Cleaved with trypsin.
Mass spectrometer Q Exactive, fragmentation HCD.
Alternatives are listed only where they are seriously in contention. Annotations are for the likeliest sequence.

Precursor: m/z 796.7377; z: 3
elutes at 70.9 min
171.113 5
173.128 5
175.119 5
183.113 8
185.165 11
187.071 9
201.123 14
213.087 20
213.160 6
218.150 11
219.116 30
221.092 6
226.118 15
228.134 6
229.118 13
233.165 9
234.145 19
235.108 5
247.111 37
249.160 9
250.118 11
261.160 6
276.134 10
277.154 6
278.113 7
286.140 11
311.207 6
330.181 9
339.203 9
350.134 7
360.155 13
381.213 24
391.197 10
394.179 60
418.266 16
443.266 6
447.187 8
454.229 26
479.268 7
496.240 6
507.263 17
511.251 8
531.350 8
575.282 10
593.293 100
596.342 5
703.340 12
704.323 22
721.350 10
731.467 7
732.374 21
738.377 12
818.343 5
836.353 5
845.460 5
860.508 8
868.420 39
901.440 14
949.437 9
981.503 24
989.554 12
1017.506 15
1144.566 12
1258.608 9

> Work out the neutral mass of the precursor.
2387.191 Da = 3 × (m/z − 1.00728).

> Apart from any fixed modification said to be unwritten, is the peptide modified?
Yes. The peptide carries the following: oxidation on M1.

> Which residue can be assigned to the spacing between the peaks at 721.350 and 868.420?
Measured gap 147.070 versus residue mass 147.068: a match to phenylalanine (F).

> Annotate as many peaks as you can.
234.145 y2, 381.213 y3, 496.240 y4, 593.293 y5, 721.350 y6, 868.420 y7, 981.503 y8, 1144.566 y9, 1258.608 y10, 247.111 b2, 394.179 b3, 507.263 b4, 732.374 b7, 845.460 b8, 1017.506 b10, 575.282 y5-H2O, 703.340 y6-H2O, 704.323 y6-NH3, 183.113 b2-CH4SO, 330.181 b3-CH4SO, 443.266 b4-CH4SO, 219.116 a2, 479.268 a4, 171.113 int GL, 201.123 int LD-CO, 213.087 int PD, 226.118 int QP, 228.134 int LN, 229.118 int LD, 233.165 int FL-CO, 235.108 int FS, 249.160 int YL-CO, 250.118 int NY-CO, 261.160 int FL, 276.134 int FQ, 277.154 int YL, 278.113 int NY, 286.140 int LDG, 339.203 int LPGA, 350.134 int DFS, 360.155 int PDF, 391.197 int LNY, 447.187 int PDFS, 454.229 int PGALD, 511.251 int PGALDG

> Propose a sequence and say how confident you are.
1. M(+15.99)VFLPGALDGLNYLFQPDFSK, secure, 99%
Another precursor seems to contribute: M(+15.99)PTM(+15.99)IETLYGEVEESILSIAK/3 at m/z 796.06, with 218.150 y2, 418.266 y4, 531.350 y5, 731.467 y7, 836.353 b7, 860.508 y8, 949.437 b8, 989.554 y9